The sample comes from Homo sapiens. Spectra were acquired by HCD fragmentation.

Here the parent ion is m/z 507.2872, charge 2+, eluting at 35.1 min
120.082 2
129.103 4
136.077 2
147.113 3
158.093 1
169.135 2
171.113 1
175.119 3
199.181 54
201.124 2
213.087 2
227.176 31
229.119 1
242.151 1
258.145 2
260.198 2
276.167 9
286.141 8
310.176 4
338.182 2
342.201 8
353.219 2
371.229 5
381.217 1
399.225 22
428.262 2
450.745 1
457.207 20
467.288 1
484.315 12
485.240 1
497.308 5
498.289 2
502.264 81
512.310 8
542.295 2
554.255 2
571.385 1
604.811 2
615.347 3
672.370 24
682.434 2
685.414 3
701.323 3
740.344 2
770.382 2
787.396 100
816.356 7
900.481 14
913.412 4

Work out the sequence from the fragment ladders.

Precursor m/z = 507.2872, charge = 2+, neutral mass = 1012.560 Da.

We read the y series from the C-terminus, starting from water plus a proton (19.018):
y1 175.119: +156.101 = R
y2 276.167: +101.048 = T
y4 502.264: +226.097 = a gap that fits E + P (order open)
y5 615.347: +113.083 = L/I
y6 672.370: +57.023 = G
y7 787.396: +115.026 = D
y8 900.481: +113.085 = L/I
Step from the last y ion to MH+: 113.09 = L/I

With a proton (1.007) as the starting point, the b ladder from the N-terminus reads:
b2 227.176: +226.169 = maybe L/I + L/I
b3 342.201: +115.025 = D
b4 399.225: +57.024 = G
b5 512.310: +113.085 = L/I

Combined: LLDGL[226.097]TR. These steps give only the mass of each gap. L is written for L/I.

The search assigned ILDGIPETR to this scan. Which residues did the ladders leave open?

PE weighs 226.095, for the gap of 226.097.
Its calculated mass is 1012.555 Da, and the precursor gives 1012.560.

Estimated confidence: almost certain, 99%
Assignments: y1 at 175.119, y2 at 276.167, y4 at 502.264, y5 at 615.347, y6 at 672.370, y7 at 787.396, y8 at 900.481, y8^2 at 450.745, b2 at 227.176, b3 at 342.201, b4 at 399.225, b5 at 512.310, y1-NH3 at 158.093, y4-NH3 at 485.240, b4-H2O at 381.217, a2 at 199.181, a4 at 371.229, a5 at 484.315, int. GI at 171.113, int. LD-CO at 201.124, int. LD at 229.119, int. LDG at 286.141